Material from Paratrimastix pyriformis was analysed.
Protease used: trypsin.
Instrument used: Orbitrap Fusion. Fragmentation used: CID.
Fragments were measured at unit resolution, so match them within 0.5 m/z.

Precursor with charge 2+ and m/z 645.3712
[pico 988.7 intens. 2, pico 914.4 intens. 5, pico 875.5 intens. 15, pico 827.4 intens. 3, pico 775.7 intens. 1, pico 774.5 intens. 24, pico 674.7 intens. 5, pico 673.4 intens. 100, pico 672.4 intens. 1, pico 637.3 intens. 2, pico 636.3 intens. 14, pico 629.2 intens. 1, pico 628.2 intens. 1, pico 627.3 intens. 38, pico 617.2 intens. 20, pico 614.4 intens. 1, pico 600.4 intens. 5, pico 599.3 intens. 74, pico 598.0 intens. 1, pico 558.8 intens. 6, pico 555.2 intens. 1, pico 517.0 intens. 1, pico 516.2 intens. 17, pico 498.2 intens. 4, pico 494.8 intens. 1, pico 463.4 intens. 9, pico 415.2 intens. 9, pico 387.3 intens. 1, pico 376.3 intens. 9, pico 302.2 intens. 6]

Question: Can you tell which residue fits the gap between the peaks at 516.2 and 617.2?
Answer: Here the gap is 101.0, a match for threonine (T) with its residue mass of 101.0.

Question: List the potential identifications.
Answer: [Acetyl]-MQITTPISK[TMT6plex] [firm, 99%]

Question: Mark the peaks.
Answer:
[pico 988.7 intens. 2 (y7), pico 914.4 intens. 5 (b8), pico 875.5 intens. 15 (y6), pico 827.4 intens. 3 (b7), pico 775.7 intens. 1 (?), pico 774.5 intens. 24 (y5), pico 674.7 intens. 5 (?), pico 673.4 intens. 100 (y4), pico 672.4 intens. 1 (?), pico 637.3 intens. 2 (?), pico 636.3 intens. 14 (precursor-H2O^2), pico 629.2 intens. 1 (?), pico 628.2 intens. 1 (?), pico 627.3 intens. 38 (?), pico 617.2 intens. 20 (b5), pico 614.4 intens. 1 (?), pico 600.4 intens. 5 (?), pico 599.3 intens. 74 (b5-H2O), pico 598.0 intens. 1 (?), pico 558.8 intens. 6 (y8^2), pico 555.2 intens. 1 (?), pico 517.0 intens. 1 (b4 M+1), pico 516.2 intens. 17 (b4), pico 498.2 intens. 4 (b4-H2O), pico 494.8 intens. 1 (?), pico 463.4 intens. 9 (y2), pico 415.2 intens. 9 (b3), pico 387.3 intens. 1 (?), pico 376.3 intens. 9 (y1), pico 302.2 intens. 6 (b2)]

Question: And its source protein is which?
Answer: Integral membrane protein (PAPYR_6444, A0ABQ8UJP0), residues 1 to 9.